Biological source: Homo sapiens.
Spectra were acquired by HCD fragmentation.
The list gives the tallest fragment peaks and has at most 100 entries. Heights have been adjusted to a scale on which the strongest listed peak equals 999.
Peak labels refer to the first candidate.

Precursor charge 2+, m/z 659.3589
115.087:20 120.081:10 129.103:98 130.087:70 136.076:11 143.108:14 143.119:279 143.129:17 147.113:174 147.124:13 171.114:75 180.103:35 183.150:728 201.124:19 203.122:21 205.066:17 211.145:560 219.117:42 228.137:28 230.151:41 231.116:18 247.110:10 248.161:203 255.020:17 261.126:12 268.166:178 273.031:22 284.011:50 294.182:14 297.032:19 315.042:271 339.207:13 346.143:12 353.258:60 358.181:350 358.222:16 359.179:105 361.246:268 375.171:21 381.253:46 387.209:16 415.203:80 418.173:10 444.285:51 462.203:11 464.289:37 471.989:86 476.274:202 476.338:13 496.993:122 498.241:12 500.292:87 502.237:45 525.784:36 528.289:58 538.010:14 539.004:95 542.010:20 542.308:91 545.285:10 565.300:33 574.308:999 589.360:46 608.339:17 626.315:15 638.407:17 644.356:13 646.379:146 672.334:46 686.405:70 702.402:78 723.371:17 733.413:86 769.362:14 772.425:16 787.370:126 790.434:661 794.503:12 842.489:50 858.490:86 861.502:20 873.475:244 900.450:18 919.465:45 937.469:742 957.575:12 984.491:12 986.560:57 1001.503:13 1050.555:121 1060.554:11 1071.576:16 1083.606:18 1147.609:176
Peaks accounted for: y1 at 147.113 | y2 at 248.161 | y3 at 361.246 | y4 at 476.274 | y5 at 589.360 | y6 at 646.379 | y7 at 733.413 | y8 at 790.434 | y9 at 937.469 | y10 at 1050.555 | y10²⁺ at 525.784 | y11 at 1147.609 | y11²⁺ at 574.308 | b2 at 171.114 | b3 at 268.166 | b4 at 381.253 | b5 at 528.289 | y1-H2O at 129.103 | y1-NH3 at 130.087 | y2-H2O at 230.151 | y8-H2O at 772.425 | y8-NH3²⁺ at 387.209 | y9-CH4SO at 873.475 | y9-H2O at 919.465 | y10-CH4SO at 986.560 | y11-CH4SO at 1083.606 | y11-CH4SO²⁺ at 542.308 | y11-H2O²⁺ at 565.300 | b5-CH4SO at 464.289 | b7-CH4SO at 608.339 | a2 at 143.119 | a4 at 353.258 | a5 at 500.292 | internal LP-CO at 183.150 | internal M(+15.99)G at 205.066 | internal LP at 211.145 | internal LM(+15.99) at 261.126 | internal PLM(+15.99) at 358.181 | internal PLM(+15.99)G at 415.203 | internal PLM(+15.99)GS at 502.237
Candidates, best first:
* GLPLM(+15.99)GSGIDLTK (prob. 99%)
PTMs: oxidation on M5
Error: +1.7 ppm
Share of listed intensity explained: 79%
Protein: WASH complex subunit 3 (WASHC3, Q9Y3C0)
Protein's organism: Homo sapiens
Residues whose order the peaks leave open: G1-L2